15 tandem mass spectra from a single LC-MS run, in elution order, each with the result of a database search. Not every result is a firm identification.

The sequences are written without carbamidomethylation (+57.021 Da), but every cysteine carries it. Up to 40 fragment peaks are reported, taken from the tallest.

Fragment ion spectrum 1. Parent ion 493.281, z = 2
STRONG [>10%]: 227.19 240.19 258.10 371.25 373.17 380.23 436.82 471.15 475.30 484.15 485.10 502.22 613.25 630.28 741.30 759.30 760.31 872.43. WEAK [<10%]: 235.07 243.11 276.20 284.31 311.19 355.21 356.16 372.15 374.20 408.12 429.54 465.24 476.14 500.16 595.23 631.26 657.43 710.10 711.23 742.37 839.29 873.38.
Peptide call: LIEKEPEK
Confidence in the match: firm
Lower-ranked matches: none in contention
Backbone bonds with an ion: 7 of 7
Protein: NAD-dependent malic enzyme 1 (mleA, P54572)
Identified fragments:
| m/z | ion |
|---|---|
| 227.19 | b2 |
| 258.10 | y2-H2O |
| 276.20 | y2 |
| 355.21 | y3-H2O |
| 356.16 | b3 |
| 371.25 | y6-H2O++ |
| 373.17 | y3 |
| 374.20 | y3 M+1 |
| 380.23 | y6++ |
| 436.82 | y7++ |
| 502.22 | y4 |
| 595.23 | b5-H2O |
| 613.25 | b5 or y5-NH3 |
| 630.28 | y5 |
| 631.26 | y5 M+1 |
| 741.30 | y6-H2O |
| 759.30 | y6 |
| 760.31 | y6 M+1 |
| 839.29 | b7 |
| 872.43 | y7 |
| 873.38 | y7 M+1 |

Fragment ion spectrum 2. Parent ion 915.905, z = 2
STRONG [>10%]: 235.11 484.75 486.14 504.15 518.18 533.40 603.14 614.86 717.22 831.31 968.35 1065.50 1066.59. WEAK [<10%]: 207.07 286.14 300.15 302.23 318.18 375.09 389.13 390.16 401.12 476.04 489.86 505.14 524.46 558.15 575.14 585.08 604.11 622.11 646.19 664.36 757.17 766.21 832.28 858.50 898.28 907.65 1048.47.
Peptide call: DSDGEVYPHNAQGAGSAR
Confidence in the match: firm
Lower-ranked matches: none in contention
Backbone bonds with an ion: 11 of 17
Protein: Minor extracellular protease Vpr (vpr, P29141)
Identified fragments:
| m/z | ion |
|---|---|
| 300.15 | b3-H2O |
| 375.09 | b4 |
| 390.16 | y4 |
| 476.04 | a5 |
| 484.75 | y10++ |
| 486.14 | b5-H2O |
| 504.15 | b5 |
| 505.14 | b5 M+1 |
| 518.18 | y6 |
| 533.40 | y11++ |
| 575.14 | a6 |
| 585.08 | b6-H2O |
| 603.14 | b6 |
| 604.11 | b6 M+1 |
| 614.86 | y12++ |
| 646.19 | y7 |
| 664.36 | y13++ |
| 717.22 | y8 |
| 766.21 | b7 |
| 831.31 | y9 |
| 832.28 | y9 M+1 |
| 858.50 | y17++ |
| 968.35 | y10 |
| 1048.47 | y11-NH3 |
| 1065.50 | y11 |
| 1066.59 | y11 M+1 |

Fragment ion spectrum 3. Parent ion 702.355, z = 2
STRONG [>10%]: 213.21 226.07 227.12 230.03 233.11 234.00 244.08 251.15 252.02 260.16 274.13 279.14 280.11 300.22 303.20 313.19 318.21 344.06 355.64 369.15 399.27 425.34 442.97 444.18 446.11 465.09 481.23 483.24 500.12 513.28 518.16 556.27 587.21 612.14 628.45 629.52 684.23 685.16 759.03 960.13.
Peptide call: KNECMLPSPSIK
Confidence in the match: good
Lower-ranked matches: none in contention
Backbone bonds with an ion: 3 of 11
Protein: Uncharacterized protein YuxK (yuxK, P40761)
Identified fragments:
| m/z | ion |
|---|---|
| 226.07 | b2-NH3 |
| 260.16 | y2 |
| 344.06 | a3 |
| 444.18 | y4 |
| 628.45 | y6 |
| 629.52 | y6 M+1 |

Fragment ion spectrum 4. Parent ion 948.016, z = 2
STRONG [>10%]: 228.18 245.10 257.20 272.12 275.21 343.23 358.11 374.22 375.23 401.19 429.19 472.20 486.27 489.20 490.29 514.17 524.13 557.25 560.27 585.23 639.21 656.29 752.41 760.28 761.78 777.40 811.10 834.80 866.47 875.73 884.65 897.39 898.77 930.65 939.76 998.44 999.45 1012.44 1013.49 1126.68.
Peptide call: VKDELANIDHSIADVKK
Confidence in the match: firm
Lower-ranked matches: none in contention
Backbone bonds with an ion: 13 of 16
Protein: Petrobactin-binding protein YclQ (yclQ, P94421)
Identified fragments:
| m/z | ion |
|---|---|
| 228.18 | b2 |
| 257.20 | y2-H2O |
| 275.21 | y2 |
| 343.23 | b3 |
| 374.22 | y3 |
| 375.23 | y3 M+1 |
| 472.20 | b4 |
| 489.20 | y4 |
| 557.25 | a5 |
| 560.27 | y5 |
| 585.23 | b5 |
| 639.21 | b6-NH3 |
| 656.29 | b6 |
| 752.41 | b7-H2O |
| 760.28 | y7 |
| 777.40 | y14++ |
| 811.10 | b15++ |
| 834.80 | y15++ |
| 866.47 | b8-NH3 |
| 897.39 | y8 |
| 898.77 | y16++ |
| 939.76 | parent-NH3++ |
| 998.44 | b9 |
| 1012.44 | y9 |

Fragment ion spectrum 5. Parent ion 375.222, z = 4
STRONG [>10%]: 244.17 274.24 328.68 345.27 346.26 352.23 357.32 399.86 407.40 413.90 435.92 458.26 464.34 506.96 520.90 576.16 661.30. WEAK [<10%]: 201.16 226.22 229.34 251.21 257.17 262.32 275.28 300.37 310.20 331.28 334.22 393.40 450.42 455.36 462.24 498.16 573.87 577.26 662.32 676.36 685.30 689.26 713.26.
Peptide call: TLHPNIHGGLLAVR
Confidence in the match: firm
Lower-ranked matches: none in contention
Backbone bonds with an ion: 8 of 13
Protein: Bifunctional purine biosynthesis protein PurH (purH, P12048)
Identified fragments:
| m/z | ion |
|---|---|
| 257.17 | y2-NH3 |
| 274.24 | y2 |
| 345.27 | y3 |
| 352.23 | b3 |
| 407.40 | b7++ |
| 435.92 | b8++ |
| 455.36 | b9-H2O++ |
| 458.26 | y4 |
| 464.34 | b9++ |
| 520.90 | b10++ |
| 573.87 | y11++ |
| 676.36 | b6 |

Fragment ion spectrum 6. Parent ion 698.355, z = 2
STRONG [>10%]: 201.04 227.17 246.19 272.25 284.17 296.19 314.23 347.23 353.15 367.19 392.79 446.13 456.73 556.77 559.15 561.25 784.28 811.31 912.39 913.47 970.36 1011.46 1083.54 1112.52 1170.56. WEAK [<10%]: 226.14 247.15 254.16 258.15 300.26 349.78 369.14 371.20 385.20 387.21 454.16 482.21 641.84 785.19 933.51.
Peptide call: EEIGLTTDQYVK
Confidence in the match: tentative
Lower-ranked matches: LIEQDVSPHMAR [speculative]
Identified fragments for the first candidate:
| m/z | ion |
|---|---|
| 246.19 | y2 |
| 970.36 | b9-NH3 |

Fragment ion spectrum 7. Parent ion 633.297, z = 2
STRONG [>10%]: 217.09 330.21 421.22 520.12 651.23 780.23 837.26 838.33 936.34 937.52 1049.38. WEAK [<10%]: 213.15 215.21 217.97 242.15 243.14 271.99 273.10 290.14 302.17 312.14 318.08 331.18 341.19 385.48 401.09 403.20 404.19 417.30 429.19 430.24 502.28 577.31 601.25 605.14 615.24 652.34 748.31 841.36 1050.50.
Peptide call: SELVGEMVMDR
Confidence in the match: firm
Lower-ranked matches: none in contention
Backbone bonds with an ion: 8 of 10
Protein: Transcriptional repressor NrdR (nrdR, Q45549)
Identified fragments:
| m/z | ion |
|---|---|
| 217.09 | b2 |
| 271.99 | y2-H2O |
| 290.14 | y2 |
| 302.17 | a3 |
| 312.14 | b3-H2O |
| 330.21 | b3 |
| 401.09 | a4 |
| 403.20 | y3-H2O |
| 421.22 | y3 |
| 429.19 | b4 |
| 502.28 | y4-H2O |
| 520.12 | y4 |
| 615.24 | b6 |
| 651.23 | y5 |
| 652.34 | y5 M+1 |
| 780.23 | y6 |
| 837.26 | y7 |
| 838.33 | y7 M+1 |
| 936.34 | y8 |
| 937.52 | y8 M+1 |
| 1049.38 | y9 |
| 1050.50 | y9 M+1 |

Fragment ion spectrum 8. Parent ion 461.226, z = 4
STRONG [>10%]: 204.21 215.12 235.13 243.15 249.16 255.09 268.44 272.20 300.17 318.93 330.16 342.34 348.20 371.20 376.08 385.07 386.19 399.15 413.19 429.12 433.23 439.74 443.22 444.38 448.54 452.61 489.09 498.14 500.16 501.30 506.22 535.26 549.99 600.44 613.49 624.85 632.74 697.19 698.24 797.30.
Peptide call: WIEITTSDVFDHNHK
Confidence in the match: firm
Lower-ranked matches: none in contention
Backbone bonds with an ion: 8 of 14
Protein: Uncharacterized protein YdhF (ydhF, O05497)
Identified fragments:
| m/z | ion |
|---|---|
| 272.20 | a2 |
| 300.17 | b2 |
| 399.15 | y6++ |
| 429.12 | b3 |
| 448.54 | y7++ |
| 506.22 | y8++ |
| 535.26 | y4 |
| 549.99 | y9++ |
| 600.44 | y10++ |
| 797.30 | y6 |

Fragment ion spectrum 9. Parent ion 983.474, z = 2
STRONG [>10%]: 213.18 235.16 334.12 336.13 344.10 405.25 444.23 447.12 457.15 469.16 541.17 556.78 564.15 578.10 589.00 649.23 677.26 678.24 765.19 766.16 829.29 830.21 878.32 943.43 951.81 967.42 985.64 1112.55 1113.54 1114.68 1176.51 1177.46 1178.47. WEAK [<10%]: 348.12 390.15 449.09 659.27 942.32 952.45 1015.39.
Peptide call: IVEDYGIPHISTGDM(+15.99)FR
Confidence in the match: good
Lower-ranked matches: none in contention
Backbone bonds with an ion: 7 of 16
Protein: Adenylate kinase (adk, P16304)
Identified fragments:
| m/z | ion |
|---|---|
| 213.18 | b2 |
| 457.15 | b4 |
| 469.16 | y3 |
| 589.00 | y10++ |
| 649.23 | a6 |
| 659.27 | b6-H2O |
| 677.26 | b6 |
| 678.24 | b6 M+1 |
| 829.29 | y7 |
| 942.32 | y8 |
| 1176.51 | y10 |

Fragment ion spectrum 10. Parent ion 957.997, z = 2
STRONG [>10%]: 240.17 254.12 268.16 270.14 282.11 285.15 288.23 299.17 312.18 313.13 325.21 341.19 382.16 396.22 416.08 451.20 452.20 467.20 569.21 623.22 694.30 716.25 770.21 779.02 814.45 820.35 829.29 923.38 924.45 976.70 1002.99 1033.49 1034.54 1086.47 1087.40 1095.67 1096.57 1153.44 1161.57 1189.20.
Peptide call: SVTAPGIQQGFIFQEHR
Confidence in the match: firm
Lower-ranked matches: none in contention
Backbone bonds with an ion: 8 of 16
Protein: Aliphatic sulfonates import ATP-binding protein SsuB (ssuB, P97027)
Identified fragments:
| m/z | ion |
|---|---|
| 270.14 | b3-H2O |
| 288.23 | b3 |
| 312.18 | y2 |
| 341.19 | b4-H2O |
| 569.21 | y4 |
| 716.25 | y5 |
| 779.02 | y13++ |
| 814.45 | y14++ |
| 829.29 | y6 |
| 1033.49 | y8 |
| 1034.54 | y8 M+1 |
| 1086.47 | b11 |
| 1161.57 | y9 |

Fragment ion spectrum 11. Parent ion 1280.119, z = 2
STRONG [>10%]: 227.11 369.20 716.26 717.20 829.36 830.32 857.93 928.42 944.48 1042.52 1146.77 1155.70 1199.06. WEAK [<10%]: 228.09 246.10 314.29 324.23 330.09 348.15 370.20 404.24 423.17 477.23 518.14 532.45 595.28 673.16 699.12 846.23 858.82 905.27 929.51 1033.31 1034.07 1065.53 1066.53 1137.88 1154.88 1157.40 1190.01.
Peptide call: YSPEPVGDYFAGPNHVLPTNGTAR
Confidence in the match: firm
Lower-ranked matches: none in contention
Backbone bonds with an ion: 12 of 23
Protein: Histidinol dehydrogenase (hisD, O34651)
Identified fragments:
| m/z | ion |
|---|---|
| 246.10 | y2 |
| 348.15 | b3 |
| 404.24 | y4 |
| 477.23 | b4 |
| 518.14 | y5 |
| 673.16 | b6 |
| 716.26 | y7 |
| 717.20 | y7 M+1 |
| 829.36 | y8 |
| 830.32 | y8 M+1 |
| 857.93 | y16++ |
| 928.42 | y9 |
| 929.51 | y9 M+1 |
| 1065.53 | y10 |
| 1199.06 | y23++ |

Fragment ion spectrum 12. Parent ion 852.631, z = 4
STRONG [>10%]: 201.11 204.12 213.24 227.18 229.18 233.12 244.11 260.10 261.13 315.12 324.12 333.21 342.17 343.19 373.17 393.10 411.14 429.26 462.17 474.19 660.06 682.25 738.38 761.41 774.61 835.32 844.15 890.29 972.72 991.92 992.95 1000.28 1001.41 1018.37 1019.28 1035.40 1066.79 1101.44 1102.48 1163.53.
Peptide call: GYAFSPDHEMQREFESAFPYQETEDQLR
Confidence in the match: good
Lower-ranked matches: none in contention
Backbone bonds with an ion: 6 of 27
Protein: Transcription-repair-coupling factor (mfd, P37474)
Identified fragments:
| m/z | ion |
|---|---|
| 660.06 | y5 |
| 738.38 | b7 |
| 761.41 | y6 |
| 890.29 | y7 |
| 991.92 | b17++ |
| 1018.37 | y8 |

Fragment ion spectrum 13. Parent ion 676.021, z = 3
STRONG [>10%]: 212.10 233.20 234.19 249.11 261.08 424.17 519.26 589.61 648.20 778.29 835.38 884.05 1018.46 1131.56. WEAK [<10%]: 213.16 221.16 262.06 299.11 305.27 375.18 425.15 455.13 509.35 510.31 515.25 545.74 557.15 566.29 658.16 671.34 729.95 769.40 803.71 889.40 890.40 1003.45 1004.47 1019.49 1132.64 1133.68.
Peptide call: FLPNPYYIESMRPLTGK
Confidence in the match: firm
Lower-ranked matches: none in contention
Backbone bonds with an ion: 10 of 16
Protein: Nucleotide-binding protein YvcJ (yvcJ, O06973)
Identified fragments:
| m/z | ion |
|---|---|
| 233.20 | a2 |
| 261.08 | b2 |
| 305.27 | y3 |
| 455.13 | b4-NH3 |
| 515.25 | y5 |
| 519.26 | y13+++ |
| 566.29 | y10++ |
| 589.61 | y15+++ |
| 648.20 | y11++ |
| 671.34 | y6 |
| 778.29 | y13++ |
| 835.38 | y14++ |
| 889.40 | y8 |
| 1018.46 | y9 |
| 1019.49 | y9 M+1 |
| 1131.56 | y10 |
| 1132.64 | y10 M+1 |

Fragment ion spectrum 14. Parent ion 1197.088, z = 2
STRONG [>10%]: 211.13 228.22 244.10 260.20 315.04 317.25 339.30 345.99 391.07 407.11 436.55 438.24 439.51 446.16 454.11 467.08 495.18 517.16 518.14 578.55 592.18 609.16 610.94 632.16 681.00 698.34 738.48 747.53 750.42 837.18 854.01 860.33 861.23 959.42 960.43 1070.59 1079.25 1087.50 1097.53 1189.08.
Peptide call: VQYGYNEAGNPIQVIDDAEGLK
Confidence in the match: firm
Lower-ranked matches: none in contention
Backbone bonds with an ion: 10 of 21
Protein: tRNA nuclease WapA (wapA, Q07833)
Identified fragments:
| m/z | ion |
|---|---|
| 211.13 | b2-NH3 |
| 228.22 | b2 |
| 260.20 | y2 |
| 317.25 | y3 |
| 391.07 | b3 |
| 446.16 | y4 |
| 517.16 | y5 |
| 632.16 | y6 |
| 837.18 | b7-NH3 |
| 860.33 | y8 |
| 861.23 | y8 M+1 |
| 959.42 | y9 |
| 960.43 | y9 M+1 |
| 1079.25 | b10-NH3 |
| 1087.50 | y10 |

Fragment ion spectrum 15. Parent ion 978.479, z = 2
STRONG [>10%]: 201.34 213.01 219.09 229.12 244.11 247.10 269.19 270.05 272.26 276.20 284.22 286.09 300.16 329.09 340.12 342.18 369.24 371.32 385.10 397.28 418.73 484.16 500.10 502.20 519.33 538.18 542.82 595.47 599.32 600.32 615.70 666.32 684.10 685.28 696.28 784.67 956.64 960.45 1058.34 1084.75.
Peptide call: DLLLSAVWNYDFAGDTR
Confidence in the match: good
Lower-ranked matches: none in contention
Backbone bonds with an ion: 6 of 16
Protein: Alkaline phosphatase synthesis transcriptional regulatory protein PhoP (phoP, P13792)
Identified fragments:
| m/z | ion |
|---|---|
| 229.12 | b2 |
| 276.20 | y2 |
| 342.18 | b3 |
| 519.33 | y5 |
| 666.32 | y6 |
| 1058.34 | y9 |

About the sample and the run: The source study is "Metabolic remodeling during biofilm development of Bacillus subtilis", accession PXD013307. Sample origin: Bacillus subtilis subsp. subtilis NCIB 3610 = ATCC 6051 = DSM 10. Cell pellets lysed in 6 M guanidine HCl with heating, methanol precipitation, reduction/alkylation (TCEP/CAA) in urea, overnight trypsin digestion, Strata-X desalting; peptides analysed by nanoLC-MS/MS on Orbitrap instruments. The sample: strain: NCIB 3610; material: pellicle biofilm cells; time: 28 h. Cleavage enzyme: trypsin. Frag. method: HCD. Fragment m/z values are accurate only to about 0.5.